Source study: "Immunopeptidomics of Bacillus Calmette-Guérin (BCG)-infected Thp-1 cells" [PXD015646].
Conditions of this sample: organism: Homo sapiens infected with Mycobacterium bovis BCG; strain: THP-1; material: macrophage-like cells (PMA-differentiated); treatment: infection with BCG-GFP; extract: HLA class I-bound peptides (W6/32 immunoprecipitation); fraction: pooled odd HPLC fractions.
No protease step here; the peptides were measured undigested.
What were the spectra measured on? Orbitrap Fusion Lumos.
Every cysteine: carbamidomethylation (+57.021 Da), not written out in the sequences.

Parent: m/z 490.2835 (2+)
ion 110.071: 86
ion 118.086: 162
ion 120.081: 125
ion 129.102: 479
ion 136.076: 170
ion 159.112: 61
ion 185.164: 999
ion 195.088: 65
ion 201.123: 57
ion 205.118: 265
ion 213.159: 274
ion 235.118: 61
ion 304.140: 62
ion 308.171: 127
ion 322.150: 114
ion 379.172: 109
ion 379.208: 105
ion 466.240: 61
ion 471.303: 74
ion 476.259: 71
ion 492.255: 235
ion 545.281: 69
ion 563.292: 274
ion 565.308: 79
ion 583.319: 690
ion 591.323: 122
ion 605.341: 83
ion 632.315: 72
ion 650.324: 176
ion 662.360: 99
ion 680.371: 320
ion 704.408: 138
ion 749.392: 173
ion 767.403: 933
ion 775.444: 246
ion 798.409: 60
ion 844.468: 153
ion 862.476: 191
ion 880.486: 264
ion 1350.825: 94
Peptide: VISPHGIASV (high)
PTMs: none; Molecular formula: C44H74N12O13; Theoretical neutral mass: 978.5498 Da; Error: +2.7 ppm; Matched intensity: 78%; Bond coverage: 8 of 9; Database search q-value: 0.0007; Measured neutral mass: 978.552 Da
Annotation:
ion 110.071: 86 imm H
ion 118.086: 162 y1+
ion 120.081: 125 ?
ion 129.102: 479 ?
ion 136.076: 170 ?
ion 159.112: 61 ?
ion 185.164: 999 a2+
ion 195.088: 65 int(HG)
ion 201.123: 57 int(IS)
ion 205.118: 265 y2+
ion 213.159: 274 b2+
ion 235.118: 61 int(PH)
ion 304.140: 62 int(SPH-H2O)
ion 308.171: 127 int(HGI)
ion 322.150: 114 int(SPH)
ion 379.172: 109 int(SPHG)
ion 379.208: 105 int(HGIA)
ion 466.240: 61 ?
ion 471.303: 74 ?
ion 476.259: 71 int(PHGIA)
ion 492.255: 235 ?
ion 545.281: 69 ?
ion 563.292: 274 int(PHGIAS)
ion 565.308: 79 y6-H2O+
ion 583.319: 690 y6+
ion 591.323: 122 b6+
ion 605.341: 83 ?
ion 632.315: 72 ?
ion 650.324: 176 ?
ion 662.360: 99 y7-H2O+
ion 680.371: 320 y7+
ion 704.408: 138 b7+
ion 749.392: 173 y8-H2O+
ion 767.403: 933 y8+
ion 775.444: 246 b8+
ion 798.409: 60 ?
ion 844.468: 153 b9-H2O+
ion 862.476: 191 b9+
ion 880.486: 264 y9+
ion 1350.825: 94 ?